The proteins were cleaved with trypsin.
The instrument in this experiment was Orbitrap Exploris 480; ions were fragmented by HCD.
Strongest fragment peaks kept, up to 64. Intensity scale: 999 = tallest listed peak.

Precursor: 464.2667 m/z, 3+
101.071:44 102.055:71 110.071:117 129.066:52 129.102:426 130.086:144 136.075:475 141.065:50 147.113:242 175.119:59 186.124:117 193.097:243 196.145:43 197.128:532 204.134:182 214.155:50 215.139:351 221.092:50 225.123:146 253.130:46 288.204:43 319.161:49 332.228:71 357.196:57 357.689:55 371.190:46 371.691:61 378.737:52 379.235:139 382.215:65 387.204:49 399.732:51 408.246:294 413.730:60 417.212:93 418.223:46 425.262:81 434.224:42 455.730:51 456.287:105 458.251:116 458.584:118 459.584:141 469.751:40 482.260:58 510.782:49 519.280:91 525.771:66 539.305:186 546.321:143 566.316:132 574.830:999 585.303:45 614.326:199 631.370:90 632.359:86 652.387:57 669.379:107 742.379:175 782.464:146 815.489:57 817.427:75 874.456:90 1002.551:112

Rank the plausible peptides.
#1 ELGYINRNVGKK	98%

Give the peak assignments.
102.06: a1
129.10: y1-18
130.09: y1-17
136.08: imm Y
147.11: y1
186.12: int(GK)
193.10: int(GY-28)
215.14: a2
221.09: int(GY)
225.12: b2-18
332.23: y3
399.73: y7-17^2
408.25: y7^2
458.58: precursor-17^3
546.32: y9^2
566.32: y10-17^2
574.83: y10^2
614.33: b11-17^2
631.37: y11^2
815.49: y7
Apparently also in the isolation window: LRQTDQLNHLR, charge 3, m/z 465.26; its peaks: y1 175.12, y2 288.20, y3 425.26, y4 539.31, y5 652.39, b6 742.38